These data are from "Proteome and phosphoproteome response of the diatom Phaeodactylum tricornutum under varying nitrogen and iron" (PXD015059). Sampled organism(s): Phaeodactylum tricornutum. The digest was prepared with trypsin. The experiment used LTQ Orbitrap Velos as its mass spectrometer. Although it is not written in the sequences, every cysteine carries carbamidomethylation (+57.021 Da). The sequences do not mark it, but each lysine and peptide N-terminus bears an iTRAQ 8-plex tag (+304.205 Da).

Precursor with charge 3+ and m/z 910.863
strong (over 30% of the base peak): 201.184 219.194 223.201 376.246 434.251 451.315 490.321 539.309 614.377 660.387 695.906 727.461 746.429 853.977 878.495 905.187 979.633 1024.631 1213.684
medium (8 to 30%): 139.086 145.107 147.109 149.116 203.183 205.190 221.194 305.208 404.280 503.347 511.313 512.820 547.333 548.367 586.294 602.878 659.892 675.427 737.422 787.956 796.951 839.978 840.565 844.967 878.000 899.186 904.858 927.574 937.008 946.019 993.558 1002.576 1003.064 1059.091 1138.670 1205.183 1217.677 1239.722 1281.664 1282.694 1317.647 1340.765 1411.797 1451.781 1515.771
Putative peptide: ELKPQDATTNPSLIYK (prob. 99%)
Mods: only the fixed ones; Formula: C102[13C]21H204N29[15N]3O36; Organism: Phaeodactylum tricornutum; Measured neutral mass: 2729.567 Da; Order not fixed by the main ion series: P4-Q5
Fragment matches:
* 451.315 = y1
* 614.377 = y2
* 727.461 = y3
* 927.574 = y5
* 1024.631 = y6
* 512.820 = y6^2
* 1138.670 = y7
* 1239.722 = y8
* 1340.765 = y9
* 1411.797 = y10
* 434.251 = b1
* 547.333 = b2
* 979.633 = b3
* 490.321 = b3^2
* 602.878 = b5^2
* 660.387 = b6^2
* 695.906 = b7^2
* 746.429 = b8^2
* 796.951 = b9^2
* 853.977 = b10^2
* 946.019 = b12^2
* 1059.091 = b14^2
* 737.422 = b8-H2O^2
* 787.956 = b9-H2O^2
* 844.967 = b10-H2O^2
* 937.008 = b12-H2O^2
* 993.558 = b13-H2O^2
* 904.858 = parent-H2O^3
* 905.187 = parent-NH3^3
* 305.208 = cleaved tag